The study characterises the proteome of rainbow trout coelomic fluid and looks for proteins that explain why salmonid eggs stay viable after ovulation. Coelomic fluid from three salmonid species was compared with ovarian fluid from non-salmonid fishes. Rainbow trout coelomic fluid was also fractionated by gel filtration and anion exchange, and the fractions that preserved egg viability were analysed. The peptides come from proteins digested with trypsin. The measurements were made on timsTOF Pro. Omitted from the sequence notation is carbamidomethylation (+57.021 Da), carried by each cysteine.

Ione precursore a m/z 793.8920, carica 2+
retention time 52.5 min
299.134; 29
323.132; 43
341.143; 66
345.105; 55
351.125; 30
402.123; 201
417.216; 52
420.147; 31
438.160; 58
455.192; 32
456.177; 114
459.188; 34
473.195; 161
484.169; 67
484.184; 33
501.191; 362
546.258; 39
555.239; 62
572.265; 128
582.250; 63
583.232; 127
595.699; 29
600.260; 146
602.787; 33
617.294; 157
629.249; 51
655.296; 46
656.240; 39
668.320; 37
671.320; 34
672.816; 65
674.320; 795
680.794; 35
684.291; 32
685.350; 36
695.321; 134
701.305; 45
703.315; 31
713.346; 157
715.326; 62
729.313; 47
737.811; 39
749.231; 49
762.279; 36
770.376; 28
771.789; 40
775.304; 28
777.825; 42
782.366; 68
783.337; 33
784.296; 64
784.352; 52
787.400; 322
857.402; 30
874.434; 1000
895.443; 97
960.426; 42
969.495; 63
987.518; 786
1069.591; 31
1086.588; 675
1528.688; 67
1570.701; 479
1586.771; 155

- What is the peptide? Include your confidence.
  1. DDNGVVLSLGAENQR (prob. 99%)

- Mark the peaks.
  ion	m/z
b3	345.105
b4	402.123
y3	417.216
a5	473.195
b5-NH3	484.169
b5	501.191
y4	546.258
a6	572.265
b6-H2O	582.250
b6-NH3	583.232
b6	600.260
y5	617.294
y6	674.320
a7	685.350
b7	713.346
y7-NH3	770.376
b8-H2O	782.366
y7	787.400
y8-NH3	857.402
y8	874.434
b9-H2O	895.443
y9	987.518
y10	1086.588
p	1586.771

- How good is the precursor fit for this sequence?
  m/z (calc) = 793.8921; error = -0.1 ppm.

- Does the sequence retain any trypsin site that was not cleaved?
  The peptide contains none.